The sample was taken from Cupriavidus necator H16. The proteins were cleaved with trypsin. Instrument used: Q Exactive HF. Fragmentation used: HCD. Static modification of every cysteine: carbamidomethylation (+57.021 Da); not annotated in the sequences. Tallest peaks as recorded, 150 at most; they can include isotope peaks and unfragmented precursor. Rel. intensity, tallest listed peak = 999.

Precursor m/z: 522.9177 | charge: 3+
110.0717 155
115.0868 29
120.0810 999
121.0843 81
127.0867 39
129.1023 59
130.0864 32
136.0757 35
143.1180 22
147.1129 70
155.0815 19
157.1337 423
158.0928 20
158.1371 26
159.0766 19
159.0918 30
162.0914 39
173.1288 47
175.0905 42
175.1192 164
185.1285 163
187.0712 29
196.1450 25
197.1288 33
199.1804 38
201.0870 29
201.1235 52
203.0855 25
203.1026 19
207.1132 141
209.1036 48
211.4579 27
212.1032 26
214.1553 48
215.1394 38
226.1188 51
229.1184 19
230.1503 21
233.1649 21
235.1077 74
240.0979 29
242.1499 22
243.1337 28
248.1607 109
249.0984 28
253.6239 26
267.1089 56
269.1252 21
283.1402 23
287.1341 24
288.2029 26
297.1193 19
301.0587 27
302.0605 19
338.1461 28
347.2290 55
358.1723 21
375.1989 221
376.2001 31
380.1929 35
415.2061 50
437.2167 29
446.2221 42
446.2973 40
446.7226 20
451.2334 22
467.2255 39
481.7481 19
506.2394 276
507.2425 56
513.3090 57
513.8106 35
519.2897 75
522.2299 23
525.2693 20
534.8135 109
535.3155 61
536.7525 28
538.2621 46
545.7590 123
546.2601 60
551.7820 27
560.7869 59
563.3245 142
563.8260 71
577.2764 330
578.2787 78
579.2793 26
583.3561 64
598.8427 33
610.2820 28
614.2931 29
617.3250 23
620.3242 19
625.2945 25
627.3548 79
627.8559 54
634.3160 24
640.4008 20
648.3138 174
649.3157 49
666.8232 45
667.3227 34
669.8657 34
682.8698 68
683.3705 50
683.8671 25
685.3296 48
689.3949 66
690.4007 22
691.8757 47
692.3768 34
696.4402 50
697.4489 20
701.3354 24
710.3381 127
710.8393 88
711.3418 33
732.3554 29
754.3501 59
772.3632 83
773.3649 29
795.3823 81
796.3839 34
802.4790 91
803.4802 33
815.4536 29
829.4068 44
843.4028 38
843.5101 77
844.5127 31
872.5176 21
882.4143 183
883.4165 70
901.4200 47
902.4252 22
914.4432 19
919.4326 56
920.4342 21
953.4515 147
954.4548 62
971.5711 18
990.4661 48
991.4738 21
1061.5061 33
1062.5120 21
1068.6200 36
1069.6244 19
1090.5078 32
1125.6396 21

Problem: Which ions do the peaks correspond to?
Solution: 175.1192: y(1) +R, 375.1989: y(3) +AE, 506.2394: y(4) +M, 253.6239: y(4)^2+, 577.2764: y(5) +A, 648.3138: y(6) +A, 795.3823: y(7) +F, 882.4143: y(8) +S, 953.4515: y(9) +A, 1090.5078: y(10) +H, 545.7590: y(10)^2+, 610.2820: y(11)^2+ +E, 666.8232: y(12)^2+ +I, 710.3381: y(13)^2+ +S, 235.1077: b(2) +FS, 614.2931: b(5) +IEH, 685.3296: b(6) +A, 772.3632: b(7) +S, 919.4326: b(8) +F, 990.4661: b(9) +A, 1061.5061: b(10) +A, 158.0928: y(1)-17, 287.1341: y(2)-17, 358.1723: y(3)-17, 536.7525: y(10)-18^2+, 701.3354: y(13)-18^2+, 754.3501: b(7)-18, 901.4200: b(8)-18, 207.1132: a(2), 159.0766: AS internal, 173.1288: SI-28 internal, 175.0905: AM-28 internal, 201.0870: AE internal, 201.1235: SI internal, 203.0855: AM internal, 209.1036: HA internal, 215.1394: IE-28 internal, 243.1337: IE internal, 249.0984: EH-18 internal, 267.1089: EH internal, 338.1461: EHA internal, 380.1929: IEH internal, 451.2334: IEHA internal, 467.2255: SIEH internal, 110.0717: imm(H), 120.0810: imm(F), 121.0843: imm(F) M+1, 376.2001: y(3) M+1, 507.2425: y(4) M+1, 546.2601: y(10)^2+ M+1, 578.2787: y(5) M+1, 579.2793: y(5) M+2, 649.3157: y(6) M+1, 667.3227: y(12)^2+ M+1, 710.8393: y(13)^2+ M+1, 711.3418: y(13)^2+ M+2, 773.3649: b(7) M+1, 796.3839: y(7) M+1, 883.4165: y(8) M+1, 902.4252: b(8)-18 M+1, 920.4342: b(8) M+1, 954.4548: y(9) M+1, 991.4738: b(9) M+1, 1062.5120: b(10) M+1

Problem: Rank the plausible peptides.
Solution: FSIEHASFAAMAER (high, 99%)

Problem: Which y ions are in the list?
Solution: y1, y3, y4, y5, y6, y7, y8, y9, y10, y11, y12 and y13.

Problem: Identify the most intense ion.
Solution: That peak, m/z 120.0810, is imm(F): the immonium ion of phenylalanine.